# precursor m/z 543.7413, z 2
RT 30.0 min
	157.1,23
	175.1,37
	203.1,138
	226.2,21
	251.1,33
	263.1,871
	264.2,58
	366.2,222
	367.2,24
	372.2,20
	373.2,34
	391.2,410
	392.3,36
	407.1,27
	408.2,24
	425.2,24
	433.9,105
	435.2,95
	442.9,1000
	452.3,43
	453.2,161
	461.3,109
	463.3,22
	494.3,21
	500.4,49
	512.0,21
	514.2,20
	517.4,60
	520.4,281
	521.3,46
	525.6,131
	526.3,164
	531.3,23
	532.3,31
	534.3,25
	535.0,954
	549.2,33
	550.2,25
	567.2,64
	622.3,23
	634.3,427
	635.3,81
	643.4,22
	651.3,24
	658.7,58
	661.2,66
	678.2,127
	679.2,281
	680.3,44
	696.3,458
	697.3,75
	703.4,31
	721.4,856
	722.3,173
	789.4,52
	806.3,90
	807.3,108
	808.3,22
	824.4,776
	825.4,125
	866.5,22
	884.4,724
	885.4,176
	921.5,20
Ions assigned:
263.1 → y2
391.2 → y3
520.4 → y4
634.3 → y5
721.4 → y6
884.4 → y7
442.9 → y7++
500.4 → y8++
203.1 → b2
366.2 → b3
453.2 → b4
567.2 → b5
696.3 → b6
824.4 → b7
921.5 → b8
461.3 → b8++
373.2 → y3-H2O
703.4 → y6-H2O
866.5 → y7-H2O
433.9 → y7-H2O++
435.2 → b4-H2O
549.2 → b5-H2O
678.2 → b6-H2O
679.2 → b6-NH3
806.3 → b7-H2O
807.3 → b7-NH3
175.1 → a2
425.2 → a4
535.0 → parent-H2O++
367.2 → b3 M+1
392.3 → y3 M+1
521.3 → y4 M+1
635.3 → y5 M+1
680.3 → b6-NH3 M+1
697.3 → b6 M+1
722.3 → y6 M+1
808.3 → b7-NH3 M+1
825.4 → b7 M+1
885.4 → y7 M+1
Shortlist: {"SDYSNEKPF": 0.99}
PTMs: none
Chemical formula: C48H67N11O18
Intensity explained: 90%
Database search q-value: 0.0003
From protein: Mannan-binding lectin serine protease 2 (MASP2, O00187)
Protein positions: 119-127
Observed mass: 1085.468 Da
Stretches of unproven order: none

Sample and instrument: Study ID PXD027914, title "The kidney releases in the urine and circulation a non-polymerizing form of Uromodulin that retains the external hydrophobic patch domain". The material is from Homo sapiens. Recorded for this sample: method: Orbitrap Fusion Lumos, chymotrypsin digest, CID. The protease here was chymotrypsin. Precursor fragmentation: CID. Fragments were measured at unit resolution, so match them within 0.5 m/z.